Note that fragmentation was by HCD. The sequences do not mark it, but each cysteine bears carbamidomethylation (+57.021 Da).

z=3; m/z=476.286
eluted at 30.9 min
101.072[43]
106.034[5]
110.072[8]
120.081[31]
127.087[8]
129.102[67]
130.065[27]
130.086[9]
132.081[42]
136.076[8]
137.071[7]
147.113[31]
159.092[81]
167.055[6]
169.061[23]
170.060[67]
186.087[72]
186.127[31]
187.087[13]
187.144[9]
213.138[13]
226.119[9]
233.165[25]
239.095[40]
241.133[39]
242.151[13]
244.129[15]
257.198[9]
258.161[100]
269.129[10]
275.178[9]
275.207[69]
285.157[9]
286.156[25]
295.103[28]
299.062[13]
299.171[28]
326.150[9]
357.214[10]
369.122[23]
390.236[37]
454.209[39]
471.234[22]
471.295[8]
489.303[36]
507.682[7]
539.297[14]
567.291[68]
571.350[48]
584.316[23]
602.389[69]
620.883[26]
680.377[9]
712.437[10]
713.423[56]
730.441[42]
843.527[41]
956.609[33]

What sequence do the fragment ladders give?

The precursor at m/z 476.286 with charge 3+ has a neutral mass of 1425.836 Da.

Here is the y series, read from the C-terminus and starting from water plus a proton (19.018):
y1 147.113: +128.095 = K
y2 275.207: +128.094 = K
y3 390.236: +115.029 = D
y4 489.303: +99.067 = V
y5 602.389: +113.086 = L/I
y6 730.441: +128.052 = Q
y7 843.527: +113.086 = L/I
y8 956.609: +113.082 = L/I
Gap between the last y ion and the whole peptide (MH+): 470.23 = a gap of unknown composition

b ions, from the N-terminus, starting at a proton (1.007):
b2 286.156: +285.149 = perhaps E + R, or V + W (order unknown)
b4 471.234: +185.078 = perhaps A + N, or G + Q (order unknown)
b5 584.316: +113.082 = L/I

These singly charged ions give only part of the sequence: <285.149><185.078>LLQLVDKK. L is written for L/I.

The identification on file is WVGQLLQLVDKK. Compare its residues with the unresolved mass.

285.149 = WV (calculated 285.148)
185.078 = GQ (calculated 185.080)
Calculated mass 1425.834 Da; observed 1425.836 Da.

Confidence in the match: 0.99
Fragment assignments: y1 147.113 | y2 275.207 | y3 390.236 | y4 489.303 | y5 602.389 | y6 730.441 | y7 843.527 | y8 956.609 | y10++ 571.350 | y11++ 620.883 | b2 286.156 | b4 471.234 | b5 584.316 | y1-H2O 129.102 | y1-NH3 130.086 | y2-H2O 257.198 | y4-H2O 471.295 | y6-H2O 712.437 | y6-NH3 713.423 | y6-NH3++ 357.214 | b4-NH3 454.209 | b5-NH3 567.291 | b6-NH3 680.377 | a2 258.161 | internal GQ 186.087 | internal QL 242.151 | internal DK 244.129 | internal VGQ 285.157 | internal GQL 299.171 | imm(Q) 101.072 | imm(W) 159.092